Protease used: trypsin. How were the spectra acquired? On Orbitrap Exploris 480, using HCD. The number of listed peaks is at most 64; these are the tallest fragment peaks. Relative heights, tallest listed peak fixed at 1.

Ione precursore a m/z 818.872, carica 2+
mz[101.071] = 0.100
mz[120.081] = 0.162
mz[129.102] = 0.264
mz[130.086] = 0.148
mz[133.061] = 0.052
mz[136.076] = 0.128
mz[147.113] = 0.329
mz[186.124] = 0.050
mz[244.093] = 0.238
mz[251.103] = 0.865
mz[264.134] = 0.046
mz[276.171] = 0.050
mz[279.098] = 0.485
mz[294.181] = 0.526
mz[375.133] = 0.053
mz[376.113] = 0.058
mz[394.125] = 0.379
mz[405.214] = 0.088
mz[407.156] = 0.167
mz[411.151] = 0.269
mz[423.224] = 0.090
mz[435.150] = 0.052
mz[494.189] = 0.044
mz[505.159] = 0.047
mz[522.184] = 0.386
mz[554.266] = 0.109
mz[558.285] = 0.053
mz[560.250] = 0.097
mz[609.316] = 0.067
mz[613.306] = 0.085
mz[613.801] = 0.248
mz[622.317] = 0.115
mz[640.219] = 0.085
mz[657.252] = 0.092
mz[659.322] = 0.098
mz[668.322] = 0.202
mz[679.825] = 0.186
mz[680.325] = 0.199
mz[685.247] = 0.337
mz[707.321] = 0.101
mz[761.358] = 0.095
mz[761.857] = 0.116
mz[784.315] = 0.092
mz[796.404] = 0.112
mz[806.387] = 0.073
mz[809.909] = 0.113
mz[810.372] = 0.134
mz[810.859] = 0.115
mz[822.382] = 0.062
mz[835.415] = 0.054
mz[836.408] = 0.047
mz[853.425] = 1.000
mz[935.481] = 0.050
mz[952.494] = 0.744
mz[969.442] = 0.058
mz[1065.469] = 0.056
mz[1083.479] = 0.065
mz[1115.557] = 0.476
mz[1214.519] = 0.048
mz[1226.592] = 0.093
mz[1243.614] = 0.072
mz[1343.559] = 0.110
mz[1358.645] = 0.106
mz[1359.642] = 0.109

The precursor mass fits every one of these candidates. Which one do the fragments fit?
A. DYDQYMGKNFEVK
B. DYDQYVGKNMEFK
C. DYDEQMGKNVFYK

Selected: B, DYDQYVGKNMEFK.

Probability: 0.99
Peak annotations:
mz,ion
853.425,y7
251.103,a2
952.494,y8
294.181,y2
279.098,b2
1115.557,y9
522.184,b4
394.125,b3
685.247,b5
147.113,y1
129.102,y1-18
613.801,y10-17(2+)
244.093,internal-DQ
680.325,y11(2+) M+1
679.825,y11(2+)
407.156,internal-YDQ
120.081,Imm-F
130.086,y1-17
136.076,Imm-Y
761.857,y12(2+) M+1
622.317,y10(2+)
796.404,y6
1343.559,b11
1359.642,y11 M+1
554.266,y4
1358.645,y11
101.071,Imm-Q
761.358,y12(2+)
1226.592,y10-17
784.315,b6
657.252,a5
423.224,y3
405.214,y3-18
613.306,y10-18(2+)
1243.614,y10
1083.479,b9
376.113,b3-18
1065.469,b9-18
835.415,y7-18
558.285,y9(2+)
375.133,internal-NME
276.171,y2-18
186.124,internal-GK
1214.519,b10
505.159,b4-17
494.189,a4